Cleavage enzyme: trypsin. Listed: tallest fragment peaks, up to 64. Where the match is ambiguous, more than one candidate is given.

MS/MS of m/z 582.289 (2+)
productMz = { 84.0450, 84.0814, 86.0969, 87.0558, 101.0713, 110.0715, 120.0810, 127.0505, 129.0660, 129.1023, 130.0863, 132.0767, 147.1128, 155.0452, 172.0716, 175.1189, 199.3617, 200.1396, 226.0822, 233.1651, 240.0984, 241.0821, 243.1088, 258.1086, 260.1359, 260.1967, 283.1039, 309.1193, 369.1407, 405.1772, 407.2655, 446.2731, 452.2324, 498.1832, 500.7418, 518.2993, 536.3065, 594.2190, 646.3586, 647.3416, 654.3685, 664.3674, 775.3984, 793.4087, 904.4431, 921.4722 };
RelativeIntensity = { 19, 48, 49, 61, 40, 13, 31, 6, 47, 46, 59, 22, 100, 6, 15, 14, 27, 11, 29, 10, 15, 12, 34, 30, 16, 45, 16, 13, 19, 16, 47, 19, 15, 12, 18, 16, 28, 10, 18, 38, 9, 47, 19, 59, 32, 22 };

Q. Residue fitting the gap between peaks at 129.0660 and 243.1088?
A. Gap 114.0428: asparagine (N), residue mass 114.0429.

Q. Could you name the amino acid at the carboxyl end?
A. Lysine, written K.

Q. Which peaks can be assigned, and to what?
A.
immonium E-H2O: 84.0450
immonium K-NH3: 84.0814
immonium L/I: 86.0969
immonium N: 87.0558
a2: 101.0713
immonium F: 120.0810
b2: 129.0660
y1-H2O: 129.1023
y1-NH3: 130.0863
y1: 147.1128
int GN: 172.0716
b3-NH3: 226.0822
int QE-H2O: 240.0984
b3: 243.1088
int QE: 258.1086
y2: 260.1967
int QEF: 405.1772
y3: 407.2655
y7-H2O^2: 452.2324
y4-H2O: 518.2993
y4: 536.3065
y5-H2O: 646.3586
y5-NH3: 647.3416
y5: 664.3674
y6-H2O: 775.3984
y6: 793.4087
y7-NH3: 904.4431
y7: 921.4722

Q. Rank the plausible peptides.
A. AGNQEQEFLK, 0.99

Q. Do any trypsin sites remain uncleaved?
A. None present.

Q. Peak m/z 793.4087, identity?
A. mz=793.4087; ion=y6; description=the last 6 residues (EQEFLK), charge 1+

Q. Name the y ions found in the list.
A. y1, y2, y3, y4, y5, y6 and y7.

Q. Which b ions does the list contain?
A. b2 and b3.